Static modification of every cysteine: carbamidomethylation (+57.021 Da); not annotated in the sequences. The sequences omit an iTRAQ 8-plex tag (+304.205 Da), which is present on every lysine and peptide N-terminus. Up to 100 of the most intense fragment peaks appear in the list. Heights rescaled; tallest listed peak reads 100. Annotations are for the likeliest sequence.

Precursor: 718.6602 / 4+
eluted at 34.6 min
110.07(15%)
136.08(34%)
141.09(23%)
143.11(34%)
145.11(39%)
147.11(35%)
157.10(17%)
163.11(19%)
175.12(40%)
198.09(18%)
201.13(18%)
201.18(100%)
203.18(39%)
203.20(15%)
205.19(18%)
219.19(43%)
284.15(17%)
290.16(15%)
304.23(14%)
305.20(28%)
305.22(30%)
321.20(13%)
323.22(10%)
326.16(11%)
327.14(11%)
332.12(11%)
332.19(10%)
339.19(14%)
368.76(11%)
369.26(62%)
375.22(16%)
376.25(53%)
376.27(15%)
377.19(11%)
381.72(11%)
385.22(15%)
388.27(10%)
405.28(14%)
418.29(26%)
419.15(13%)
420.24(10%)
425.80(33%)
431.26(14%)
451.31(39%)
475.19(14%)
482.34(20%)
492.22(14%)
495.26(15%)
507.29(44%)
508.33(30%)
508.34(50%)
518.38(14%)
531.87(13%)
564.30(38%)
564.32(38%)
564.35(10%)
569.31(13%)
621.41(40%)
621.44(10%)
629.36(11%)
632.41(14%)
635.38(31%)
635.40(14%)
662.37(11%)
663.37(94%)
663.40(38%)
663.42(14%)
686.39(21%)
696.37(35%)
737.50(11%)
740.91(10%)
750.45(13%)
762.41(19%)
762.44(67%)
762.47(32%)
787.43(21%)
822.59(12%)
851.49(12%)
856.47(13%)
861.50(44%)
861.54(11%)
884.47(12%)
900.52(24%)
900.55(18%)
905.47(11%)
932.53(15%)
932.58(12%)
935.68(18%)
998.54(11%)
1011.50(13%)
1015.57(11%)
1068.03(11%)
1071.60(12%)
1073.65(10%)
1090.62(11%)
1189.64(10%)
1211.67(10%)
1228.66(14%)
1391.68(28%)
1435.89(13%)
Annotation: 136.08 [imm(Y)], 175.12 [y1], 369.26 [b1^2], 385.22 [y3-NH3], 425.80 [b2^2], 482.34 [b3^2], 531.87 [b4^2], 629.36 [y5], 686.39 [y6], 696.37 [y12^2], 737.50 [b1], 787.43 [y7], 822.59 [a2], 900.52 [y8], 935.68 [a3], 998.54 [y9-NH3], 1011.50 [y18^2], 1015.57 [y9], 1211.67 [y11-NH3], 1228.66 [y11]
Candidate sequences:
#1 KLLVSSEDYGRDLTGVQNLR | secure, 99%
PTMs: only the fixed ones
Elemental formula: C111[13C]14H211N35[15N]2O39
Calculated mass: 2870.6075 Da
Matched intensity: 19%
Bond coverage: 12 of 19
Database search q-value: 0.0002

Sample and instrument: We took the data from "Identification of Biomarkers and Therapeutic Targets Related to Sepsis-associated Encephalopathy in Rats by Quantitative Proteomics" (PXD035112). Biological source: Rattus norvegicus. The study looks for brain proteins altered in sepsis-associated encephalopathy in a rat model. Rats got cecal ligation and puncture (CLP) or sham surgery, whole brains were taken 24 h later, and pooled brain lysates from both groups were compared by isobaric-labelled quantitative proteomics. Conditions of this sample: strain: Sprague-Dawley; material: whole brain tissue; time: 24 h after surgery; mixed groups: cecal ligation and puncture sepsis and sham surgery. Enzyme: trypsin. The peptides were measured on TripleTOF 5600.